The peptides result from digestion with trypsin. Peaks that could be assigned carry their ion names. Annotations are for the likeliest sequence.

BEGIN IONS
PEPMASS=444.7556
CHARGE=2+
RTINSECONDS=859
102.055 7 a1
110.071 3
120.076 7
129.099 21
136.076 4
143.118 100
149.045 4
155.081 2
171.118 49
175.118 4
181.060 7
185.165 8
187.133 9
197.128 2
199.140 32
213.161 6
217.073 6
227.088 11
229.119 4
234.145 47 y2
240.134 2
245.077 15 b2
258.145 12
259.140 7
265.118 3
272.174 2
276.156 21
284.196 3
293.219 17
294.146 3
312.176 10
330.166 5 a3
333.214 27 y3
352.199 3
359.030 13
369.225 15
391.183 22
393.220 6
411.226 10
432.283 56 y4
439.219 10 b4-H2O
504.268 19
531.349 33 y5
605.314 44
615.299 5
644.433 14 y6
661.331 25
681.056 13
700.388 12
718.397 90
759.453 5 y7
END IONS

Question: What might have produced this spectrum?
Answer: {"EDLVVVSK": "very high, 98%"}
Probably co-isolated: AVLTIDEK, 2+, precursor 444.76. Ions: y2 276.156, b3 284.196, y3 391.183, y4 504.268, y5 605.314, y6 718.397